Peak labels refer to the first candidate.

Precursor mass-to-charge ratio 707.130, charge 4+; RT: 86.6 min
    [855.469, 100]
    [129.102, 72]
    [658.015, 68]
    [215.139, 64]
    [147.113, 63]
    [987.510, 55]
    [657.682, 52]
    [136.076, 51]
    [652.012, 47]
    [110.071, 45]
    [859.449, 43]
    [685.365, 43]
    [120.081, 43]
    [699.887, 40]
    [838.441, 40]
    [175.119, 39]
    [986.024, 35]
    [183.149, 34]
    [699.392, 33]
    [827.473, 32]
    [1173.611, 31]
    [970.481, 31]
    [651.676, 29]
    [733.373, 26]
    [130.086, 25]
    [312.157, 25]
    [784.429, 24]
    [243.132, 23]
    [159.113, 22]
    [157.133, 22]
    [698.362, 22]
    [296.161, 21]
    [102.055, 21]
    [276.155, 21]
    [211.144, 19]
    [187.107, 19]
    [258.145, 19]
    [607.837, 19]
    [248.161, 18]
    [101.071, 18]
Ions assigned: 215.139: y(2) +PV | 733.373: y(14) 2+ | 838.441: y(16) 2+ +PL | 986.024: y(19) 2+ +PPT | 657.682: y(19) 3+ | 685.365: b(6) | 784.429: b(7) +V | 855.469: b(8) +A | 827.473: a(8) | 296.161: int PPT | 101.071: imm Q | 102.055: imm E | 110.071: imm H | 658.015: y(19) 3+ M+1
Leading candidate: LRGTQEVAPPTPLTPTSHTANTSPRPV
Certainty: 0.60
Next best: another sequence or form, 0.40

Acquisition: The sample under study is from Homo sapiens. The sample: strain: primary erythroid progenitor (CFU-E) cells; material: whole cell lysate; clinical group: healthy donor; treatment: unstimulated, growth factor deprived; method: label-free LC-MS/MS, Q Exactive. Fragmentation = HCD.